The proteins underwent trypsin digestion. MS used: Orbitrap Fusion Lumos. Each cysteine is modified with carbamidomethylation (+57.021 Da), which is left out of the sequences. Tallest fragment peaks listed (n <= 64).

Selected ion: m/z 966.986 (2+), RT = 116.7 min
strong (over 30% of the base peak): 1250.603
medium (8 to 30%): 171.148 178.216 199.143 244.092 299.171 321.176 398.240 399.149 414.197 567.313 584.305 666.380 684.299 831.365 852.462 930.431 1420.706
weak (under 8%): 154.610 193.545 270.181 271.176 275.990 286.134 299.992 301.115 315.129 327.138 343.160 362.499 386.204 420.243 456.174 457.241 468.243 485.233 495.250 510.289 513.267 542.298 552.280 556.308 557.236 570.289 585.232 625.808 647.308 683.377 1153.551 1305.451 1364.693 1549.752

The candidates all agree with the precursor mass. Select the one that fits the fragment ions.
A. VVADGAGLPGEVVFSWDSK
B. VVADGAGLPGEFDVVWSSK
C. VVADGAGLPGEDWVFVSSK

C.

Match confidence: 0.99
Fragment assignments:
1250.603: y11
567.313: y5
171.148: a2
1420.706: y13
321.176: y3
852.462: y7
199.143: b2
666.380: y6
399.149: int. PGED
684.299: int. PGEDWV
299.171: int. GAGL
244.092: int. ADG
570.289: b7
683.377: b8
301.115: int. DGAG
343.160: int. VADG
1153.551: y10
585.232: int. PGEDW
552.280: b7-H2O
513.267: b6
315.129: int. ADGA
420.243: y4
270.181: b3
625.808: y11++
495.250: b6-H2O